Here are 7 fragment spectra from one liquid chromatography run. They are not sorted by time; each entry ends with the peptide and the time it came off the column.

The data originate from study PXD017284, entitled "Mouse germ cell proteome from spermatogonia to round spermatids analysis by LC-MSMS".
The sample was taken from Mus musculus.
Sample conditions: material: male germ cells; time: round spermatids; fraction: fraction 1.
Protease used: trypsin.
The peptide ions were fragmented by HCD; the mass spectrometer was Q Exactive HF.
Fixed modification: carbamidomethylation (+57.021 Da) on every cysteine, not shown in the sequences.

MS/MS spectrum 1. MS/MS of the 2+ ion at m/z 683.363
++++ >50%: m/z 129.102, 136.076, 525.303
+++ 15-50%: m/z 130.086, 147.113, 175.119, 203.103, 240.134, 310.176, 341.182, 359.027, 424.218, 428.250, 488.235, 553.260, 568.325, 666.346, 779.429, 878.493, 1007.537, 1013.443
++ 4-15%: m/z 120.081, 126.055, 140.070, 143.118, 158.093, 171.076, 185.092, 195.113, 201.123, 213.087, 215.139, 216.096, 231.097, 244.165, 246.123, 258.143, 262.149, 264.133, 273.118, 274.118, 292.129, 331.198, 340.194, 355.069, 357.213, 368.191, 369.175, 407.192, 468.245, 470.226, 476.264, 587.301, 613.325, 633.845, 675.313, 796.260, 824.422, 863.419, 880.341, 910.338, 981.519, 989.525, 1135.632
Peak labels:
y(1) +K	147.113
y(2) +Y	310.176
y(3) +N	424.218
y(4) +E	553.260
y(5) +L	666.346
y(6) +L	779.429
y(7) +V	878.493
y(8) +E	1007.537
y(9) +K	1135.632
y(9)^2+	568.325
b(2) +TE	231.097
b(4) +KE	488.235
b(5) +V	587.301
y(1)-H2O	129.102
y(1)-NH3	130.086
y(3)-NH3	407.192
y(8)-H2O	989.525
b(2)-H2O	213.087
b(3)-H2O	341.182
b(4)-H2O	470.226
a(2)	203.103
a(3)	331.198
int(EK-H2O)	240.134
int(EK)	258.143
int(KEV)	357.213
imm Y	136.076
Sequences that fit:
  TEKEVLLENYK	99%
Elution time: 35.5 minutes

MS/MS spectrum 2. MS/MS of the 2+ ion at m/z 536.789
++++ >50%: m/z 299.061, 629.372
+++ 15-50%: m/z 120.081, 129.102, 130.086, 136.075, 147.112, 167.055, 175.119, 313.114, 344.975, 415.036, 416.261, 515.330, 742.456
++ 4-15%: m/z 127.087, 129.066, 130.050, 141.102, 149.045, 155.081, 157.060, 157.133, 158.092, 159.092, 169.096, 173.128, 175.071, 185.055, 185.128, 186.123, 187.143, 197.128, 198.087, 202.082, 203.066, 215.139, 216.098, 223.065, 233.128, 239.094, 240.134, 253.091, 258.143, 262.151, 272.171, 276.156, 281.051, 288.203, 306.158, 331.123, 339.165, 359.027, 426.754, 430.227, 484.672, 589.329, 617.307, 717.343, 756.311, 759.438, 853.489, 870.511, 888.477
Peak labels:
y(1) +R	175.119
y(2) +L	288.203
y(3) +Q	416.261
y(4) +V	515.330
y(5) +N	629.372
y(6) +L	742.456
y(7) +Q	870.511
b(2) +DS	203.066
b(3) +Q	331.123
y(1)-NH3	158.092
y(7)-NH3	853.489
b(2)-H2O	185.055
b(3)-H2O	313.114
a(2)	175.071
Sequences that fit:
  DSQLNVQLR	99%
Elution time: 38.7 minutes

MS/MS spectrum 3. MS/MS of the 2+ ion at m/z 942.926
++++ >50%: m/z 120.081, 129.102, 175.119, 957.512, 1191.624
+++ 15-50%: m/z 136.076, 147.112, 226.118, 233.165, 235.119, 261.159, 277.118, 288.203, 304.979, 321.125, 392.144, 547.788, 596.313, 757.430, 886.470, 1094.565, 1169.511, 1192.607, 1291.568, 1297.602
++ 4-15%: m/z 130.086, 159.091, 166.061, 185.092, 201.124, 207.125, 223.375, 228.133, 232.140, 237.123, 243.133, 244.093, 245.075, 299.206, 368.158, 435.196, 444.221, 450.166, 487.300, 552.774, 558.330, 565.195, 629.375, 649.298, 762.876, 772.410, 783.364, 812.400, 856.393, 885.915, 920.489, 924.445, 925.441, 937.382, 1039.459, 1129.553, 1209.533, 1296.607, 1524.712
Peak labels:
y(1) +R	175.119
y(5)	487.300
y(6) +A	558.330
y(7) +A	629.375
y(9) +GA	757.430
y(10) +E	886.470
y(11) +A	957.512
y(12) +H	1094.565
y(12)^2+	547.788
y(13) +P	1191.624
y(13)^2+	596.313
y(17)^2+	856.393
b(2) +(+42.01)-MF	321.125
b(3) +E	450.166
b(4) +D	565.195
int(FED)	392.144
int(EPHA)	435.196
imm F	120.081
Sequences that fit:
  (+42.01)-MFEDEPHAEGAAAVAAAR	99%
Elution time: 57.4 minutes

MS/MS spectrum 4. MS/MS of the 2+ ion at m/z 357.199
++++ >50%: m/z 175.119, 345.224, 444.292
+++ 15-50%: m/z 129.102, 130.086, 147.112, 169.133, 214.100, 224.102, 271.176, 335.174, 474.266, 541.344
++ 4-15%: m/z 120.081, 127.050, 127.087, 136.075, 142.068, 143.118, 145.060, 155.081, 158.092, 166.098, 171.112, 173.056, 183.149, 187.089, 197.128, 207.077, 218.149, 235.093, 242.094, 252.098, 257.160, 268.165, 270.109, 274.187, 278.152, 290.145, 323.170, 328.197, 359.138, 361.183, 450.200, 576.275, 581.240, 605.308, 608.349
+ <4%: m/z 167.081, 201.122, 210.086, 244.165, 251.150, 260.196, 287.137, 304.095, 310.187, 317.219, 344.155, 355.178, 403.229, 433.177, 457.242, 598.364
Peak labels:
y(1) +R	175.119
y(2) +V	274.187
y(3) +A	345.224
y(4) +V	444.292
y(5) +P	541.344
y(5)^2+	271.176
y(6) +G	598.364
b(2) +DG	173.056
b(3) +P	270.109
y(1)-NH3	158.092
y(2)-NH3	257.160
y(3)-NH3	328.197
b(3)-H2O	252.098
a(2)	145.060
int(GP-CO)	127.087
int(VA-CO)	143.118
int(GP)	155.081
int(PV-CO)	169.133
int(VA)	171.112
int(PV)	197.128
int(PVA)	268.165
Sequences that fit:
  DGPVAVR	99%
Elution time: 17.9 minutes

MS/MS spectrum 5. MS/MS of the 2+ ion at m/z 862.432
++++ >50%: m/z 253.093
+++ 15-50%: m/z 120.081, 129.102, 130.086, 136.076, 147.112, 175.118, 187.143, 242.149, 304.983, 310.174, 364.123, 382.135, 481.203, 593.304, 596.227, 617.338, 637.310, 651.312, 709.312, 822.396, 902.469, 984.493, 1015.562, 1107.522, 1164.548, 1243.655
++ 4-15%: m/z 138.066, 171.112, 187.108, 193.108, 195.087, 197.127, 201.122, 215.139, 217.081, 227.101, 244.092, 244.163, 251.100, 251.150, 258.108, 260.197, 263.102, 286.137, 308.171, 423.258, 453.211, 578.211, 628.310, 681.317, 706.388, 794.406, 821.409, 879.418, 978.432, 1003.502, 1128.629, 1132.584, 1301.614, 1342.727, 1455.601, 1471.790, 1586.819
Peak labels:
y(1) +K	147.112
y(2) +Y	310.174
y(3) +I	423.258
y(5) +GH	617.338
y(8) +GLD	902.469
y(9) +L	1015.562
y(10) +I	1128.629
y(11) +D	1243.655
y(12) +V	1342.727
y(13) +E	1471.790
y(14) +D	1586.819
b(2) +HD	253.093
b(3) +E	382.135
b(4) +V	481.203
b(5) +D	596.227
b(6) +I	709.312
b(7) +L	822.396
b(8) +G	879.418
b(10) +LD	1107.522
b(11) +G	1164.548
b(12) +H	1301.614
b(12)^2+	651.312
y(1)-H2O	129.102
y(1)-NH3	130.086
b(3)-H2O	364.123
b(5)-H2O	578.211
a(6)	681.317
a(7)	794.406
int(LG)	171.112
int(GH)	195.087
int(HI)	251.150
int(GLD)	286.137
int(GHI)	308.171
imm Y	136.076
Sequences that fit:
  HDEVDILGLDGHIYK	99%
Elution time: 61.4 minutes

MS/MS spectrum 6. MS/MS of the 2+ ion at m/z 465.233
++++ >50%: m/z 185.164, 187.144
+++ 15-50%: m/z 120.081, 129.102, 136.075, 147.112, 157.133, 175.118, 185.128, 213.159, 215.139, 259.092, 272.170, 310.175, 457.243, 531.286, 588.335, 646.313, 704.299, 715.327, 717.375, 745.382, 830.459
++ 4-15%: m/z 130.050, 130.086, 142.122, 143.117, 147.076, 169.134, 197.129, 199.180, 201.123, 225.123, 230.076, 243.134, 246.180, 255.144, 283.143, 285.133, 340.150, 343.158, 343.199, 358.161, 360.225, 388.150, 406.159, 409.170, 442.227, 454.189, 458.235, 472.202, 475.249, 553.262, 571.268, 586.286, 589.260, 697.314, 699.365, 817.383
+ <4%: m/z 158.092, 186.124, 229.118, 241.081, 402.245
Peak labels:
y(1) +K	147.112
y(2) +Y	310.175
y(3) +F	457.243
y(4) +E	586.286
y(5) +E	715.327
b(2) +TI	215.139
y(1)-H2O	129.102
y(1)-NH3	130.086
y(4)-NH3^2+	285.133
y(5)-H2O	697.314
b(2)-H2O	197.129
a(2)	187.144
int(EEF-H2O)	388.150
int(EEF)	406.159
imm F	120.081
imm Y	136.075
Sequences that fit:
  TIEEFYK	99%
Probably mixed in: ALVDELNR, 2+, precursor 465.25. Ions: y(1) 175.118, b(2) 185.128, y(3) 402.245, y(4) 531.286, y(5) 646.313, y(6) 745.382
Elution time: 39.7 minutes

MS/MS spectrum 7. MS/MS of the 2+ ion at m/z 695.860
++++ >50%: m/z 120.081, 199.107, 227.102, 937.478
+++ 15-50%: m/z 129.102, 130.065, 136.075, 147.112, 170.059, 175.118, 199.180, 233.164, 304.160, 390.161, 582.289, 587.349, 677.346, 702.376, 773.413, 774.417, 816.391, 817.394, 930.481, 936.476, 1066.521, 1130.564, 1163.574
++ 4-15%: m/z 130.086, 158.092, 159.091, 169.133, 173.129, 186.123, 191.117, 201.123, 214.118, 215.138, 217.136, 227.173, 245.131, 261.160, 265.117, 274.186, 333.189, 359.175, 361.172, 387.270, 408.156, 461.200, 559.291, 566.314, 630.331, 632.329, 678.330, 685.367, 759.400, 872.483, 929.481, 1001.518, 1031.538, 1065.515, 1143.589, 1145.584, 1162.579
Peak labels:
y(1) +K	147.112
y(6)	759.400
y(7) +L	872.483
y(8) +E	1001.518
y(9) +E	1130.564
b(2) +FL	261.160
b(5) +EEL	632.329
y(1)-H2O	129.102
y(1)-NH3	130.086
a(2)	233.164
imm F	120.081
Sequences that fit:
  FLEELNQQIEK	99%
Elution time: 55.0 minutes